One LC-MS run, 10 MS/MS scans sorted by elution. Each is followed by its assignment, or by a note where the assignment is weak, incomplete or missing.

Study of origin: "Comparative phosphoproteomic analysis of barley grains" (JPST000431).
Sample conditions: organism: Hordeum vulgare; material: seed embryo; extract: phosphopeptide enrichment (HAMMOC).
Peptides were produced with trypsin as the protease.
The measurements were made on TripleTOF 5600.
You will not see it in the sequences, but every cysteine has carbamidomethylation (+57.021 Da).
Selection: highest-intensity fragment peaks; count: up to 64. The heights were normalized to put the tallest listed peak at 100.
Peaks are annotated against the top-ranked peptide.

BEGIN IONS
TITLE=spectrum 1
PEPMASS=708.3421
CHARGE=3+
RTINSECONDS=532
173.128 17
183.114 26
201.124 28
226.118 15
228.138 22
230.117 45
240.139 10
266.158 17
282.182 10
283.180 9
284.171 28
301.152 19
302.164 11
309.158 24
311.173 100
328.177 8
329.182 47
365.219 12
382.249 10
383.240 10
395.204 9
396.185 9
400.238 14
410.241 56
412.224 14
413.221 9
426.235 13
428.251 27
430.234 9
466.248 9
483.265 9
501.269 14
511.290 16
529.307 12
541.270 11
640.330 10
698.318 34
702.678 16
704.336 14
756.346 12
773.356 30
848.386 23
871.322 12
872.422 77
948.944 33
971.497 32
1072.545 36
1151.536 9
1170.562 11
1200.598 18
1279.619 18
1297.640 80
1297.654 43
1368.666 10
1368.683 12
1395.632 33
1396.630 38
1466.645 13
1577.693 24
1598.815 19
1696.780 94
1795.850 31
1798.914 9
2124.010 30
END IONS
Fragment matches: y2 (284.171), y3 (413.221), y4 (541.270), y5 (704.336), y6 (871.322), y12 (1395.632), y12++ (698.318), y13 (1466.645), y15++ (848.386), b3 (228.138), b4 (329.182), b5 (428.251), b6 (529.307), y3-H2O (395.204), y3-NH3 (396.185), y6-H3PO4 (773.356), y7-H3PO4 (872.422), y8-H3PO4 (971.497), y9-H3PO4 (1072.545), y11-H3PO4 (1200.598), y12-H3PO4 (1297.654), y13-H3PO4 (1368.683), y14-NH3 (1577.693), b4-H2O (311.173), b5-H2O (410.241), b6-H2O (511.290), b7-NH3 (640.330), prec-NH3+++ (702.678), internal VT-CO (173.128), internal VT-H2O (183.114), internal VT (201.124), internal APG (226.118), internal TQA (301.152), internal PGATV (426.235), y12 M+1 (1396.630)
Suggested sequence: GAVTVTQAPGATVVS(ph)YQEHK
Confidence in the match: almost certain, 99%
Also possible: none
Elemental formula: C89H144N25O33P
Calculated mass: 2122.0096 Da
Mass error: -2.4 ppm
Cleavages seen: 11 of 19
Neutral mass: 2122.004 Da

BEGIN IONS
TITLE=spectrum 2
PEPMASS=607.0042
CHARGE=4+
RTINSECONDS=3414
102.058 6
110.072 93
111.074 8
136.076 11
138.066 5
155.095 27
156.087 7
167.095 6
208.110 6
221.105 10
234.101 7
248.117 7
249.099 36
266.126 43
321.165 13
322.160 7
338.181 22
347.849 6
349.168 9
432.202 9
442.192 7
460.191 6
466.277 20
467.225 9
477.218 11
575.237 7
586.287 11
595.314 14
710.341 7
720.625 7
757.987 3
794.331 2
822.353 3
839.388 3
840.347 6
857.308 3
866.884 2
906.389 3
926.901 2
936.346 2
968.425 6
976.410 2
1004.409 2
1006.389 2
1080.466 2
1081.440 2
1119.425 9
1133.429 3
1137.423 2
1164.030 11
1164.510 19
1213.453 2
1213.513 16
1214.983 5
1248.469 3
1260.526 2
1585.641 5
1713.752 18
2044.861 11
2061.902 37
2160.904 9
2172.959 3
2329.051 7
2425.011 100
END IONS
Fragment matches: y3 (466.277), y4 (595.314), y5 (710.341), y6 (839.388), y7 (968.425), y9 (1260.526), y19+++ (720.625), b2 (266.126), b5 (477.218), y6-NH3 (822.353), y15-H3PO4 (1713.752), y19-H3PO4 (2061.902), b2-NH3 (249.099), b5-NH3 (460.191), imm(H) (110.072), imm(Y) (136.076), imm(H) M+1 (111.074)
Suggested sequence: HQPGGHGGS(ph)GGRYEEEDEYRK
Confidence in the match: highly likely, 90%
Also possible: none
Elemental formula: C97H142N33O39P
Calculated mass: 2423.9880 Da
Mass error: -0.1 ppm
Cleavages seen: 8 of 20
Neutral mass: 2423.988 Da

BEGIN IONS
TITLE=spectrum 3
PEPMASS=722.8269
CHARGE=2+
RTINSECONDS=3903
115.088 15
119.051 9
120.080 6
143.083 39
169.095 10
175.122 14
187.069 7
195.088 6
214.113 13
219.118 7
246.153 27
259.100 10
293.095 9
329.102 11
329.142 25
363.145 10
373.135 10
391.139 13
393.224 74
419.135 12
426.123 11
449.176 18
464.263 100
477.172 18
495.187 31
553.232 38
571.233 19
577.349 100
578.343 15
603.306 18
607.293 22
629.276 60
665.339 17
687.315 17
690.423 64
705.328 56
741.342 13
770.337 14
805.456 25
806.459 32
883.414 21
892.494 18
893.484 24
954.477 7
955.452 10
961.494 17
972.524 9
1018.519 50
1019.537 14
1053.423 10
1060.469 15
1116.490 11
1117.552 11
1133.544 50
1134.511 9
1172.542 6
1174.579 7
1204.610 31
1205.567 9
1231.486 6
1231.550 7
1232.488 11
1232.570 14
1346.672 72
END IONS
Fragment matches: y1 (175.122), y2 (246.153), y3 (393.224), y4 (464.263), y5 (577.349), y6 (690.423), y7 (805.456), y8 (892.494), y10 (1116.490), y11 (1231.550), y13++ (687.315), b2 (143.083), b4 (329.142), y9-H3PO4 (961.494), y10-H3PO4 (1018.519), y11-H3PO4 (1133.544), y12-H3PO4 (1204.610), b9-H3PO4 (770.337), b10-H3PO4 (883.414), b13-H3PO4 (1172.542), a2 (115.088), imm(F) (120.080)
Suggested sequence: AAADGS(ph)SDILAFAR
Confidence in the match: almost certain, 98%
Also possible: none
Elemental formula: C58H94N17O24P
Calculated mass: 1443.6395 Da
Mass error: -0.2 ppm
Cleavages seen: 12 of 13
Neutral mass: 1443.639 Da

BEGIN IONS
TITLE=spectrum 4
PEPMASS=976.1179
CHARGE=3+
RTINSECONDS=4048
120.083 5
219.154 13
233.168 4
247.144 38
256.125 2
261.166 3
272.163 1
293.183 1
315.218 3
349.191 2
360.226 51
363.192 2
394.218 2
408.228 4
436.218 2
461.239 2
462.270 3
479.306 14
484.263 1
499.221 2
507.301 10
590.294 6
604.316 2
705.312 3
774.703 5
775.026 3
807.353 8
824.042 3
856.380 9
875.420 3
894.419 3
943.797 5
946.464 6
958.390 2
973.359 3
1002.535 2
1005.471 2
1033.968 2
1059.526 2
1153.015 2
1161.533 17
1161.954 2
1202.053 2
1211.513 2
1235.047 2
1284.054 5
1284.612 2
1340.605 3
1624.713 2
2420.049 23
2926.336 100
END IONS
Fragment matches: y4 (461.239), y5 (590.294), y6 (705.312), y8 (875.420), y9 (946.464), y10 (1059.526), y25 (2420.049), y26+++ (856.380), y27++ (1340.605), b2 (247.144), b3 (360.226), b4 (507.301), b26++ (1284.054), y21-H3PO4++ (1005.471), y22-H3PO4++ (1033.968), y24-H2O++ (1153.015), y25-H3PO4++ (1161.533), prec (2926.336), internal FLF (408.228), imm(F) (120.083)
Suggested sequence: VFLFPASGADQAASGSGS(ph)HLAAVDETGQR
Confidence in the match: less likely, 35%
Also possible: VFLFPASGADQAASGS(ph)GSHLAAVDETGQR, less likely, 25%; VFLFPASGADQAAS(ph)GSGSHLAAVDETGQR, less likely, 25%
Localization is not certain.
Neutral mass: 2925.332 Da

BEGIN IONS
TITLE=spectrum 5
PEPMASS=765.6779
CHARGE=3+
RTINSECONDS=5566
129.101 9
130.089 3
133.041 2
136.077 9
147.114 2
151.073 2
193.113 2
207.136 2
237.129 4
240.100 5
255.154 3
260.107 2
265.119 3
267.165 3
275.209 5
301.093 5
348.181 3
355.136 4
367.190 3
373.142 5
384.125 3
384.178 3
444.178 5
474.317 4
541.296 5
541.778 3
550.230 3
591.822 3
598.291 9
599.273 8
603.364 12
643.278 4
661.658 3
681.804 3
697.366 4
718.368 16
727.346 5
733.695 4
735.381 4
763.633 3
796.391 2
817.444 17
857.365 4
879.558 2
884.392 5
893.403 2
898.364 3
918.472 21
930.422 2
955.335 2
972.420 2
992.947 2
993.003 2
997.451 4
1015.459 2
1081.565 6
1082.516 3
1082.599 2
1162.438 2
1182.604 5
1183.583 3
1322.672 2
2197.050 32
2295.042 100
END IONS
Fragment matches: y1 (147.114), y2 (275.209), y6 (718.368), y7 (817.444), y8 (918.472), y9 (1081.565), y10 (1182.604), y17++ (997.451), y1-H2O (129.101), y1-NH3 (130.089), y12-H3PO4 (1322.672), b6-H2O (598.291), b6-NH3 (599.273), b10-H3PO4 (1015.459), prec (2295.042), imm(Y) (136.077)
Suggested sequence: VDSKGEVCGT(ph)TYTVDEQAKK
Confidence in the match: about even, 45%
Also possible: VDS(ph)KGEVCGTTYTVDEQAKK, about even, 45%
Localization is not certain.
Neutral mass: 2294.012 Da

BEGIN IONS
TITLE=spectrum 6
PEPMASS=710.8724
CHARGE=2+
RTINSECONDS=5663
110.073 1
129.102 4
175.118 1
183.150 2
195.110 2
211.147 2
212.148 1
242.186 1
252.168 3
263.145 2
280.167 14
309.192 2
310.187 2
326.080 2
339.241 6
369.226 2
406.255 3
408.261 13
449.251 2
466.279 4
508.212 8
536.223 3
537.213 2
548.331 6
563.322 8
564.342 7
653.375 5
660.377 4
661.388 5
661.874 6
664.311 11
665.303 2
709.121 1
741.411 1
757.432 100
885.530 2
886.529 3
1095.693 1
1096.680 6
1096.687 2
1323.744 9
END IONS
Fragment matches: y1 (175.118), y3 (369.226), y4 (466.279), y5 (563.322), y6 (660.377), y7 (757.432), y8 (885.530), y10++ (548.331), b3 (326.080), b6 (664.311), y4-NH3 (449.251), prec-H3PO4++ (661.874), internal PP (195.110), internal LK (242.186), internal PLK (339.241)
Suggested sequence: ASS(ph)PLKPPPPPPR
Confidence in the match: more likely than not, 70%
Also possible: AS(ph)SPLKPPPPPPR, less likely, 30%
Localization is not certain.
Neutral mass: 1419.730 Da

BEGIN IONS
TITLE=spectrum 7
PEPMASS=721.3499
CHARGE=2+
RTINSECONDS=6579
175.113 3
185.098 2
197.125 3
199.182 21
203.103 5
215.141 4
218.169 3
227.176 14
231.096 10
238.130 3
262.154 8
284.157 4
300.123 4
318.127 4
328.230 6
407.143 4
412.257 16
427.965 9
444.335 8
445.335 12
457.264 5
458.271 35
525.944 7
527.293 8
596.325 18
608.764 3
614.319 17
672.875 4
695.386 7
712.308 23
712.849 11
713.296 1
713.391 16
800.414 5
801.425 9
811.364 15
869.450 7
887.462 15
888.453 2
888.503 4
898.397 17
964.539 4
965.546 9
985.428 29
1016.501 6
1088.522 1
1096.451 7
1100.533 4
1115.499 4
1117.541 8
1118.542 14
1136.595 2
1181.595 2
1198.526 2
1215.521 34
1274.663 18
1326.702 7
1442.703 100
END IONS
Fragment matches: y2 (262.154), y4 (458.271), y6 (712.308), y7 (811.364), y8 (898.397), y9 (985.428), y11 (1215.521), b2 (227.176), b3 (328.230), b4 (457.264), y5-H3PO4 (527.293), y6-H3PO4 (614.319), y7-H3PO4 (713.391), y8-H3PO4 (800.414), y9-H3PO4 (887.462), y10-H3PO4 (1016.501), y10-H2O (1096.451), y11-H3PO4 (1117.541), a2 (199.182), prec-NH3++ (712.849), internal TE-CO (203.103), internal TE (231.096), internal TES (318.127)
Suggested sequence: LITESSVSS(ph)PVSR
Confidence in the match: almost certain, 98%
Also possible: none
Elemental formula: C57H101N16O25P
Calculated mass: 1440.6861 Da
Mass error: -0.6 ppm
Cleavages seen: 8 of 12
Neutral mass: 1440.685 Da

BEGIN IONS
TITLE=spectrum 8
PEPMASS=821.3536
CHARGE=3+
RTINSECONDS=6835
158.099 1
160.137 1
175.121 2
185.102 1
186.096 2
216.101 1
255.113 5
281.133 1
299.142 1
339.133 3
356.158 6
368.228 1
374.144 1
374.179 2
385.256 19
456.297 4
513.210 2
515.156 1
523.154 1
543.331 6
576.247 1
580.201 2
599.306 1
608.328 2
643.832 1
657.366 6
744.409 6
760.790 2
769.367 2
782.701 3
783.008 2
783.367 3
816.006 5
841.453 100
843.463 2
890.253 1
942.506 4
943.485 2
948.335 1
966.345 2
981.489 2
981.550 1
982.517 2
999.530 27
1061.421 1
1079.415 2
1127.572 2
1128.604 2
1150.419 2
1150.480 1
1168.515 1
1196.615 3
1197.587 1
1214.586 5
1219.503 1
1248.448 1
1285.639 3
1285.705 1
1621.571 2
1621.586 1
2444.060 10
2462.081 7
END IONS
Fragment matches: y1 (175.121), y3 (385.256), y4 (456.297), y5 (543.331), y6 (657.366), y7 (744.409), y8 (841.453), y9 (942.506), y10 (999.530), y11 (1127.572), y13 (1285.639), b8 (890.253), b12 (1248.448), b16 (1621.586), y3-NH3 (368.228), y12-H2O (1196.615), y12-NH3 (1197.587), y12-NH3++ (599.306), b3-H3PO4 (255.113), b4-H3PO4 (356.158), b5-H2O (523.154), b10-H3PO4 (966.345), b11-H3PO4 (1079.415), b12-H3PO4 (1150.480)
Suggested sequence: NAS(ph)TSSDM(ox)SSLASQGTPSNSAPLR
Confidence in the match: more likely than not, 70%
Also possible: NASTS(ph)SDM(ox)SSLASQGTPSNSAPLR, less likely, 10%; NAST(ph)SSDM(ox)SSLASQGTPSNSAPLR, less likely, 10%; NASTSS(ph)DM(ox)SSLASQGTPSNSAPLR, less likely, 5%
Localization is not certain.
Neutral mass: 2461.039 Da

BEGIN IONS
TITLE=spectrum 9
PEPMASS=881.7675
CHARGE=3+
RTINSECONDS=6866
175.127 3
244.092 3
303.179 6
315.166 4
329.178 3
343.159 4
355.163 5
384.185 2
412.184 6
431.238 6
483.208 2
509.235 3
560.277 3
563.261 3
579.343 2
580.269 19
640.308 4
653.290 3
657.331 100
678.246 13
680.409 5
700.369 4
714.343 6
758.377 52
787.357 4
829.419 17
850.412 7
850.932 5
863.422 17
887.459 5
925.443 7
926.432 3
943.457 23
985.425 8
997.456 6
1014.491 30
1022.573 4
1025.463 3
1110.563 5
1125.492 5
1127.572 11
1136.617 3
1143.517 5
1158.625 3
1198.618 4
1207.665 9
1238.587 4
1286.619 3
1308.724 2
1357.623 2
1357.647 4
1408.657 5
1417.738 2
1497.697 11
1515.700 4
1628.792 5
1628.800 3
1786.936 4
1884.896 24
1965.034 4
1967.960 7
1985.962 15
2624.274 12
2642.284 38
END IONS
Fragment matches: y7 (758.377), y11 (1286.619), y12++ (700.369), b12 (1357.647), b14 (1628.792), b15++ (850.412), b16++ (943.457), y8-H2O (926.432), y15-H2O++ (863.422)
Suggested sequence: (ac)-MVVAEWAAGTWLRDAWGDPSQVR
Confidence in the match: about even, 60%
Also possible: none
Neutral mass: 2642.281 Da

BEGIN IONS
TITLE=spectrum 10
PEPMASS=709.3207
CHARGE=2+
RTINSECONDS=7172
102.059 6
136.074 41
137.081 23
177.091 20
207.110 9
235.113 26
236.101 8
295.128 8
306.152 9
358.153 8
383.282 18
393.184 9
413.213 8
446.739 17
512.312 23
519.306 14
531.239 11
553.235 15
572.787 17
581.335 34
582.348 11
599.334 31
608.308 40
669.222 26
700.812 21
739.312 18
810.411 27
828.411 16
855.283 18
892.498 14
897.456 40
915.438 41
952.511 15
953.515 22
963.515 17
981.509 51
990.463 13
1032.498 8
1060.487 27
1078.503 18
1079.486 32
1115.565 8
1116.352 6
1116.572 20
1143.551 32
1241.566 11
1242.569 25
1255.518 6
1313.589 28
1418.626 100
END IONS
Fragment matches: y2 (177.091), y8 (739.312), b3 (383.282), b4 (512.312), b10 (1078.503), b11 (1241.566), y4-H2O (393.184), b5-H3PO4 (581.335), b10-H2O (1060.487), b10-NH3++ (531.239), prec-NH3++ (700.812), imm(Y) (136.074)
Suggested sequence: RLLES(ph)PSGSAYAS
Confidence in the match: more likely than not, 70%
Also possible: RLLESPS(ph)GSAYAS, less likely, 10%; RLLESPSGS(ph)AYAS, less likely, 5%
Localization is not certain.
Neutral mass: 1416.627 Da